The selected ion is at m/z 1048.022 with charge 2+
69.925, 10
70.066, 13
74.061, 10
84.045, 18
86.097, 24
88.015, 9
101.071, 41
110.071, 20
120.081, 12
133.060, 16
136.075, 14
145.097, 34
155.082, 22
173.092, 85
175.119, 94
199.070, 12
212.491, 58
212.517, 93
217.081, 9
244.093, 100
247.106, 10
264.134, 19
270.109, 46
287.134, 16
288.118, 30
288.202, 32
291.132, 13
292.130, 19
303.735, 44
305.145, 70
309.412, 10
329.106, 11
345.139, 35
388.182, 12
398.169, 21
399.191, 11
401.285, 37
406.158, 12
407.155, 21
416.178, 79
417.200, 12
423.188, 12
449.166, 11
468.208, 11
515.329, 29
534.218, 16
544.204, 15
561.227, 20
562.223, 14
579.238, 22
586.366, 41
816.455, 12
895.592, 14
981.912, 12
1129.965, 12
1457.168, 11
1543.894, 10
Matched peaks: 175.12 y1 +R, 288.20 y2 +L, 401.29 y3 +L, 515.33 y4 +N, 586.37 y5 +A, 816.46 y7 +TE, 173.09 b2 +AT, 288.12 b3 +D, 416.18 b4 +Q, 579.24 b5 +Y, 155.08 b2-H2O, 270.11 b3-H2O, 398.17 b4-H2O, 561.23 b5-H2O, 145.10 a2, 388.18 a4, 199.07 int(TD-H2O), 217.08 int(TD), 244.09 int(DQ), 264.13 int(QY-CO), 292.13 int(QY), 345.14 int(TDQ), 407.16 int(DQY), 417.20 int(SDTI), 74.06 Imm-T, 84.05 Imm-E-H2O, 86.10 Imm-L/I, 101.07 Imm-Q, 136.08 Imm-Y
Peptide: ATDQYSDTILGNTEANLLR (firm)
Formula: C88H143N25O34; Share of listed intensity explained: 63%; Backbone bonds with an ion: 10 of 18; Precursor neutral mass: 2094.029 Da; Order not fixed by the main ion series: A1-T2, S6-N12, T13-E14

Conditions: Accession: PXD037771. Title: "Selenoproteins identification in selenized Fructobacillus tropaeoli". Derived from Fructobacillus tropaeoli. Recorded for this sample: strain: CRL 2034; material: cell-free extract; medium: MRSf; time: 24 h growth; extract: size-exclusion chromatography selenium peak fraction, trypsin digest. Digestion of the proteins employed trypsin. How were the spectra acquired? On Q Exactive HF, using HCD.